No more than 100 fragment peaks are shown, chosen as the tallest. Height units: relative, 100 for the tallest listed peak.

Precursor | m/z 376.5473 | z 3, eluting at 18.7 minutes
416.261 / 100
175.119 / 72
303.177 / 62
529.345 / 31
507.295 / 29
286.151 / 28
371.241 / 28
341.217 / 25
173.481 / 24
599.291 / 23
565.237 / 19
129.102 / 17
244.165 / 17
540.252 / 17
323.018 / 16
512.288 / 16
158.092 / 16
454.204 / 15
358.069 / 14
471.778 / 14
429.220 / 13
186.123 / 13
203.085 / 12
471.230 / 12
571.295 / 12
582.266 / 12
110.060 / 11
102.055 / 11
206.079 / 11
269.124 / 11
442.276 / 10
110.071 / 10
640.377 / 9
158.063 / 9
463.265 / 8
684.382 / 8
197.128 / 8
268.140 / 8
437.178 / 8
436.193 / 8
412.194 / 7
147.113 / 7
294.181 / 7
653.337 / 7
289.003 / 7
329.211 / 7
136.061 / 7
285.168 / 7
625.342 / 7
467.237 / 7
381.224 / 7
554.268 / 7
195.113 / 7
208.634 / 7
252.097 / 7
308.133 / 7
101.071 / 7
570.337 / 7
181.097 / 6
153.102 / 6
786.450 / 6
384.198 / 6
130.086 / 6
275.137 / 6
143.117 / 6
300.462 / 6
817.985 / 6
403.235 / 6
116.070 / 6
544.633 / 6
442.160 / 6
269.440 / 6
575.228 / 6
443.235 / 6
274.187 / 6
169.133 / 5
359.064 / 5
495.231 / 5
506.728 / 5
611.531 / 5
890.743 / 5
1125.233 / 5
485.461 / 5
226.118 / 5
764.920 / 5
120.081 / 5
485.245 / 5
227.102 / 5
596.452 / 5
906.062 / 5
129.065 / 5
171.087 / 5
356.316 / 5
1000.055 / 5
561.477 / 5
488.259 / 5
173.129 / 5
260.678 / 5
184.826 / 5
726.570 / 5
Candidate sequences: {"NAREQLLQR": "99%"}
Calculated mass: 1126.6207 Da
Precursor mass error: -0.6 ppm
Explained intensity: 43%
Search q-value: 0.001
From protein: Protein-arginine kinase (mcsB, T0D2S9)
Protein positions: 254-262
Observed mass: 1126.620 Da
Stretches of unproven order: none
Identified fragments:
101.07: imm. Q
102.06: imm. E
158.09: a2
175.12: y1
208.63: y3 2+
285.17: y2-H2O
286.15: y2-NH3
303.18: y2
416.26: y3
443.24: a4
454.20: b4-NH3
463.27: y7-NH3 2+
471.23: b4
471.78: y7 2+
485.25: int. AREQ
507.30: y8 2+
529.35: y4
571.30: a5
582.27: b5-NH3
599.29: b5
640.38: y5-NH3
786.45: y6

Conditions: Sample from Alicyclobacillus acidoterrestris. Conditions of this sample: material: cells; medium: AAM medium. The sample was digested using trypsin. Data were collected with HCD fragmentation on Q Exactive HF.